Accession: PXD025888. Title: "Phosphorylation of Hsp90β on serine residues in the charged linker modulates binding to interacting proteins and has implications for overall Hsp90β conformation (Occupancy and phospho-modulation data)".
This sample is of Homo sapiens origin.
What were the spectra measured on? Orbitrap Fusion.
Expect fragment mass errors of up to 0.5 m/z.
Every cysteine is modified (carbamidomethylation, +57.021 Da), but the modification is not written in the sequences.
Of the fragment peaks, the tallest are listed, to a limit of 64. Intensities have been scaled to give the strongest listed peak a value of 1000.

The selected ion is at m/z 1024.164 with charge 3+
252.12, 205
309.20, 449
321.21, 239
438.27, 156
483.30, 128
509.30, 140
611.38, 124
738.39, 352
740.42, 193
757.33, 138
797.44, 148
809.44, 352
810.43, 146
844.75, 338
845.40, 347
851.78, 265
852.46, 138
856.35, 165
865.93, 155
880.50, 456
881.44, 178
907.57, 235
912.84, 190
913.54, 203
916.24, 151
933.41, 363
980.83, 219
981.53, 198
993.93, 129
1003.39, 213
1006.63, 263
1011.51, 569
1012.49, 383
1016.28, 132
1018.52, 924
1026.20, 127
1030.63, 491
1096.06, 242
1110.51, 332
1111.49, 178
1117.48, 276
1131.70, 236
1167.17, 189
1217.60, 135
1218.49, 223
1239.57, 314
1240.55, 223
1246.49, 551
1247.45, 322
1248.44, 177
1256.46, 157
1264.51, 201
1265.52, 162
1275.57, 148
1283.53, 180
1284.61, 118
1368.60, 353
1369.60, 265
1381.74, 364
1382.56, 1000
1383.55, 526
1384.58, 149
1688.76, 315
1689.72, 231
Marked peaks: 252.12 [y2]; 309.20 [y3]; 438.27 [y4]; 509.30 [y5]; 738.39 [y7]; 809.44 [y8]; 880.50 [y9]; 1011.51 [y10]; 1110.51 [y11]; 1239.57 [y12]; 1368.60 [y13]; 1688.76 [y16]; 845.40 [y16++]; 912.84 [y17++]; 865.93 [y23+++]; 933.41 [y25+++]; 757.33 [b7]; 856.35 [b8]; 1003.39 [b9]; 1117.48 [b10]; 1246.49 [b11]; 1382.56 [b12]; 740.42 [b13++]; 851.78 [b15++]; 980.83 [b17++]; 1030.63 [b18++]; 1096.06 [b19++]; 1131.70 [b20++]; 1167.17 [b21++]; 1217.60 [b22++]; 1381.74 [b25++]; 907.57 [b16-H2O++]; 1218.49 [a11]; 611.38 [b16+++ or y12-H2O++]; 1018.52 [precursor-H2O+++]; 810.43 [y8 M+1]; 881.44 [y9 M+1]; 1012.49 [y10 M+1]; 1111.49 [y11 M+1]; 1240.55 [y12 M+1]; 1247.45 [b11 M+1]; 1369.60 [y13 M+1]; 1383.55 [b12 M+1]; 1689.72 [y16 M+1]
Leading candidate: SADSDR[+10.0083]DVFNEK[+8.0142]PSK[+8.0142]EEVMAATQAEGPK[+8.0142]
Probability: 0.99
Modifications: a heavy SILAC label on R6, a heavy SILAC label on K12, a heavy SILAC label on K15 and a heavy SILAC label on K28; Molecular formula: C102[13C]24H202N26[15N]10O49S; Matched intensity: 80%; Backbone bonds with an ion: 21 of 27; From protein: Peptidylprolyl isomerase domain and WD repeat-containing protein 1 (PPWD1, Q96BP3); Location: 461-488; Taxon: Homo sapiens; Measured neutral mass: 3069.470 Da; Residues whose order the peaks leave open: S1-D3, S4-D5, R6-D7, S14-K15, P27-K28